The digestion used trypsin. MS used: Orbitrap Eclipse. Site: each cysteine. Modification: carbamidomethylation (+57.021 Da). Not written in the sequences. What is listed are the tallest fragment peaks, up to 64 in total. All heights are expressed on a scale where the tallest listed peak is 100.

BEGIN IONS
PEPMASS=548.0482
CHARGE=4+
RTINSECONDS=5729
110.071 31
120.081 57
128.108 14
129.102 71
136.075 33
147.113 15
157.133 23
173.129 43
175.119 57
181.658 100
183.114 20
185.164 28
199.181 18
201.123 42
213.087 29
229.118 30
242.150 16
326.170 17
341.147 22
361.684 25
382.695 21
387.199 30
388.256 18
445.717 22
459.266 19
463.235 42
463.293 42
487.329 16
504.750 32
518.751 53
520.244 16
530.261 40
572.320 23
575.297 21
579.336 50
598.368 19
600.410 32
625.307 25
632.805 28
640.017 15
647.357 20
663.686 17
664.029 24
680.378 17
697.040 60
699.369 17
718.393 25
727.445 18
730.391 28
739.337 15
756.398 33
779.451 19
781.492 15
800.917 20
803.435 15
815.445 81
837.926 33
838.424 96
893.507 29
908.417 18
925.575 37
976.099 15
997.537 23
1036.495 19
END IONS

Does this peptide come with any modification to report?
No reportable modification.

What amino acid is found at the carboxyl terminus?
K = lysine.

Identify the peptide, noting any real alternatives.
DRHANLGSGQIDPDLLVAAVK
Confidence: 99%
Next best: none in contention

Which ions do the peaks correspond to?
y1 = 147.113, y4 = 388.256, y5 = 487.329, y6 = 600.410, y9 = 925.575, y9²⁺ = 463.293, y19³⁺ = 640.017, b7²⁺ = 382.695, b10 = 1036.495, b10²⁺ = 518.751, b11²⁺ = 575.297, b12²⁺ = 632.805, y1-H2O = 129.102, b9-H2O²⁺ = 445.717, prec³⁺ = 730.391, Imm-H = 110.071

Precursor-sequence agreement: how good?
Calc. m/z 548.0473, error +1.7 ppm.

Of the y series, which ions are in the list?
y1, y4, y5, y6, y9 and y19.

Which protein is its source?
Probable endonuclease 4 (end, P9WQ13), residues 204 to 224.